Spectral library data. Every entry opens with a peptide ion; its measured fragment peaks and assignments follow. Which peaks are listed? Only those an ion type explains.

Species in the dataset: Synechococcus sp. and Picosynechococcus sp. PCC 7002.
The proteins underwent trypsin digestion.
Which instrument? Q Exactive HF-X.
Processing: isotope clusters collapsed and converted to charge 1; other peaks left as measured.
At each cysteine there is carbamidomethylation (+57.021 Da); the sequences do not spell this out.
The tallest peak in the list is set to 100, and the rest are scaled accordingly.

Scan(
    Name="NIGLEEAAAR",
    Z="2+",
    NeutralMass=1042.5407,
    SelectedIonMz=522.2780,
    peaks=[
    (816.419, 100, "y8"),
    (200.139, 99, "a2"),
    (228.134, 27, "b2"),
    (646.312, 18, "y6"),
    (517.268, 14, "y5"),
    (388.231, 11, "y4"),
    (759.393, 10, "y7"),
    (285.155, 9, "b3"),
    (211.108, 5, "b2-NH3"),
    (317.194, 4, "y3"),
    (268.127, 4, "b3-NH3")
]
)
Match confidence: 0.99